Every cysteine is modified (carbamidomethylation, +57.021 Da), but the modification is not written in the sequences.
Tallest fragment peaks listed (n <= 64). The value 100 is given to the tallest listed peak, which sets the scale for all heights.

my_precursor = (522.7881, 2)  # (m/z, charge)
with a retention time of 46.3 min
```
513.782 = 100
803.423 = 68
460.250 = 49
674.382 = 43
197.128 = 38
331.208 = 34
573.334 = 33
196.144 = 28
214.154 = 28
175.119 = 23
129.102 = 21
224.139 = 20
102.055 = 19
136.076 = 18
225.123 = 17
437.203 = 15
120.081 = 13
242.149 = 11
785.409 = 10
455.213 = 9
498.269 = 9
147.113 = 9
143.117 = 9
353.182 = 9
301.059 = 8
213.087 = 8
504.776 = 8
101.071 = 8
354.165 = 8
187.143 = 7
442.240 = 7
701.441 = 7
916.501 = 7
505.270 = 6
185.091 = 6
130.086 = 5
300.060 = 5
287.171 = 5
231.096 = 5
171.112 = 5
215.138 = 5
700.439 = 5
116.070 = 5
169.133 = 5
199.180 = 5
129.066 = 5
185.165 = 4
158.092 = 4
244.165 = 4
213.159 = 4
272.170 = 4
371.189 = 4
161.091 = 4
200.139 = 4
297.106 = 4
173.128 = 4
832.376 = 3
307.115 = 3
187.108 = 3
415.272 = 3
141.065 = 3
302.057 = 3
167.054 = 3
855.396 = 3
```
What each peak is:
175.119  y1 +R
331.208  y3 +GV
460.250  y4 +E
573.334  y5 +I
287.171  y5^2
674.382  y6 +T
803.423  y7 +E
916.501  y8 +L
242.149  b2 +QL
371.189  b3 +E
158.092  y1-NH3
442.240  y4-H2O
785.409  y7-H2O
224.139  b2-H2O
225.123  b2-NH3
353.182  b3-H2O
354.165  b3-NH3
455.213  b4-NH3
101.071  a1
214.154  a2
513.782  parent-H2O^2
187.143  internal TI-CO
197.128  internal TI-H2O
213.087  internal ET-H2O
215.138  internal TI
231.096  internal ET
102.055  Imm-E
Suggested sequence: QLETIEGVR [99%]
PTMs: none; Molecular formula: C44H77N13O16; Calculated mass: 1043.5611 Da; Error: +0.5 ppm; Matched intensity: 69%; Bonds covered: 7 of 8; Order not fixed by the main ion series: G7-V8

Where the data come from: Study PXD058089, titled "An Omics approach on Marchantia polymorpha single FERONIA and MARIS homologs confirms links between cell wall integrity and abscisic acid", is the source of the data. Taxon: Marchantia polymorpha. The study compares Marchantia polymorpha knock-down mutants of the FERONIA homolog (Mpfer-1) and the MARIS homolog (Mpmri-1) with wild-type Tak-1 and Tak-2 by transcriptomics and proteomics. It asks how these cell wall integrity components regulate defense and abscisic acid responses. Sample conditions: run type: fraction series; material: thallus with rhizoids; pooled conditions: Tak-1, Tak-2, Mpfer-1, Mpmri-1; extract: strong cation exchange fractionation; fraction: SCX fraction 6. The digest was prepared with trypsin. How were the spectra acquired? On Q Exactive Plus, using HCD.